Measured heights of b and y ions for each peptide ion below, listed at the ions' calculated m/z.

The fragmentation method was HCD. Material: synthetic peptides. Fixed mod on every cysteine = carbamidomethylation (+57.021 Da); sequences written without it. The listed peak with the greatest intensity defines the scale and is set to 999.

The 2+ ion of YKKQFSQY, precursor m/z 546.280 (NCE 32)
```
182.081[939] <y1>
274.663[10] <b4^2>
292.166[549] <b2>
310.140[230] <y2>
348.197[60] <b5^2>
391.713[220] <b6^2>
397.172[130] <y3>
420.261[120] <b3>
455.743[460] <b7^2>
464.748[719] <y7^2>
544.240[80] <y4>
548.319[380] <b4>
672.299[60] <y5>
695.388[320] <b5>
782.420[290] <b6>
800.394[999] <y6>
910.478[210] <b7>
928.489[280] <y7>
```

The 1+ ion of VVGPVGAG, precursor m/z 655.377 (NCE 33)
```
147.076[20] <y2>
199.144[80] <b2>
204.098[70] <y3>
256.166[100] <b3>
303.166[80] <y4>
353.218[400] <b4>
400.219[619] <y5>
452.287[170] <b5>
457.241[999] <y6>
509.308[80] <b6>
556.309[110] <y7>
580.345[120] <b7>
```

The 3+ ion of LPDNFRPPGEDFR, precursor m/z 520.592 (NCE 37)
```
175.119[90] <y1>
211.144[20] <b2>
322.187[999] <y2>
360.669[10] <y6^2>
409.196[60] <y7^2>
437.214[30] <y3>
487.246[30] <y8^2>
560.780[60] <y9^2>
617.802[310] <y10^2>
623.278[50] <y5>
675.315[519] <y11^2>
720.331[50] <y6>
723.842[230] <y12^2>
817.384[230] <y7>
840.436[10] <b7>
```

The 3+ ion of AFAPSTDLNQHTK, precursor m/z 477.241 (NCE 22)
```
219.113[370] <b2>
248.160[20] <y2>
290.150[120] <b3>
370.706[10] <y6^2>
522.259[50] <y9^2>
570.786[989] <y10^2>
606.304[999] <y11^2>
627.321[20] <y5>
679.839[50] <y12^2>
740.405[10] <y6>
956.480[10] <y8>
1043.512[20] <y9>
```

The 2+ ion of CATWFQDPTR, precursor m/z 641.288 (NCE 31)
```
175.119[90] <y1>
232.075[470] <b2>
276.167[10] <y2>
333.123[539] <b3>
373.219[849] <y3>
488.246[190] <y4>
519.202[30] <b4>
616.305[400] <y5>
763.373[999] <y6>
949.453[679] <y7>
1050.500[849] <y8>
1121.537[80] <y9>
```

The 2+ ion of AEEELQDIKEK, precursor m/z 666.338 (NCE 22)
```
147.113[150] <y1>
201.087[460] <b2>
276.155[200] <y2>
330.130[200] <b3>
404.250[340] <y3>
459.172[290] <b4>
501.777[120] <y8^2>
517.334[300] <y4>
566.298[999] <y9^2>
572.256[190] <b5>
630.820[200] <y10^2>
632.361[240] <y5>
700.315[120] <b6>
760.420[490] <y6>
815.342[230] <b7>
873.504[350] <y7>
928.426[130] <b8>
1002.547[210] <y8>
1056.521[60] <b9>
1131.589[400] <y9>
1185.563[190] <b10>
```

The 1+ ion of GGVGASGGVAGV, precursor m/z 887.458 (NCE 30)
```
246.145[431] <y3>
342.177[517] <b5>
429.209[999] <b6>
543.252[740] <b8>
642.321[896] <b9>
713.358[517] <b10>
770.379[465] <b11>
```

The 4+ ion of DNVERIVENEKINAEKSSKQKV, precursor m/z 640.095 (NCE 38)
```
118.086[282] <y1>
197.127[222] <y5^3>
230.077[999] <b2>
246.181[575] <y2>
307.648[121] <b5^2>
329.146[71] <b3>
338.703[71] <y6^2>
374.240[151] <y3>
402.751[81] <y7^2>
502.335[81] <y4>
559.812[141] <y10^2>
589.367[141] <y5>
614.289[545] <b5>
616.354[111] <y11^2>
676.399[444] <y6>
680.401[81] <y12^2>
720.378[91] <b12^2>
727.373[474] <b6>
743.745[81] <y19^3>
744.923[101] <y13^2>
776.768[111] <y20^3>
777.400[71] <b13^2>
804.494[172] <y7>
826.442[282] <b7>
866.465[161] <y15^2>
955.484[252] <b8>
1004.573[111] <y9>
1069.527[131] <b9>
1118.616[202] <y10>
1198.570[182] <b10>
1231.700[111] <y11>
```

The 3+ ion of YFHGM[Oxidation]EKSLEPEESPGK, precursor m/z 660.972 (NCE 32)
```
147.113[80] <y1>
204.134[70] <y2>
301.187[420] <y3>
311.139[30] <b2>
372.182[320] <y7^2>
388.219[180] <y4>
448.198[170] <b3>
455.200[30] <b7^2>
498.716[70] <b8^2>
505.219[30] <b4>
517.262[100] <y5>
555.258[50] <b9^2>
619.779[140] <b10^2>
646.304[70] <y6>
652.255[20] <b5>
743.357[999] <y7>
767.359[220] <y14^2>
781.297[90] <b6>
835.888[240] <y15^2>
872.400[160] <y8>
909.392[80] <b7>
985.484[90] <y9>
1072.516[100] <y10>
1238.551[30] <b10>
```